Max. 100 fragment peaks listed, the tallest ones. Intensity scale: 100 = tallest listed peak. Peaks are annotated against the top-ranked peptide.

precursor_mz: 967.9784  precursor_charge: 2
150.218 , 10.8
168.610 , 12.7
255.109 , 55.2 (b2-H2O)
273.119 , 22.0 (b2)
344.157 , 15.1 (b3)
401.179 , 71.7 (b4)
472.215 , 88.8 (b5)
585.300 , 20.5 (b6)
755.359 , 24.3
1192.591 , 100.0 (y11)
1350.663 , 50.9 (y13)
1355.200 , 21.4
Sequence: [+57.0215]-NTAGAISAPSESTGTIIC[+57.0215]K
Chance of being right: 0.40
Not ruled out: something unlisted (0.60)

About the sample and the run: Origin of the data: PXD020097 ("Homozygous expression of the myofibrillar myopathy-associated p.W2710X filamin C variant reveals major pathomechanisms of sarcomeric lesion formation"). The biological material was derived from Mus musculus. Conditions of this sample: material: soleus muscle fiber sarcoplasm, laser-microdissected; extract: tryptic digest. Digestion protease: trypsin. Measured on Q Exactive.